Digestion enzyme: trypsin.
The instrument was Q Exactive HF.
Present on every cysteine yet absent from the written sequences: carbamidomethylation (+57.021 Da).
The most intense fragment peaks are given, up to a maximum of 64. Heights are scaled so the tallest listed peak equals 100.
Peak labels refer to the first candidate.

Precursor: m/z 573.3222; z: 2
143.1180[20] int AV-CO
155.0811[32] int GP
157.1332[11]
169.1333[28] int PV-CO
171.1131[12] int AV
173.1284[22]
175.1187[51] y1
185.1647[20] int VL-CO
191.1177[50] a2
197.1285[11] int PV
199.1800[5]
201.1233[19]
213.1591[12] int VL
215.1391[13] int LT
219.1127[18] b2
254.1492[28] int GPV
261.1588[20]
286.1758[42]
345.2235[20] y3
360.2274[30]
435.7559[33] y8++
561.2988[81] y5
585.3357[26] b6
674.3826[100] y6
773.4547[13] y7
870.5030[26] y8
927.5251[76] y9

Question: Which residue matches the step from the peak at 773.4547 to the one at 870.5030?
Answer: Taking the difference yields 97.0483, in agreement with proline (P), residue mass 97.0528.

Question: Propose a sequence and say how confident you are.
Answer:
1. AFGPVLTDAVR, probability 99%

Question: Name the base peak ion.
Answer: The ion at m/z 674.3826 is y6, corresponding to the last 6 residues (LTDAVR), charge 1+.

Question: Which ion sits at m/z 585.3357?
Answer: It is b6 at m/z 585.3357: the first 6 residues (AFGPVL), charge 1+.

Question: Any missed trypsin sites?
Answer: No, none.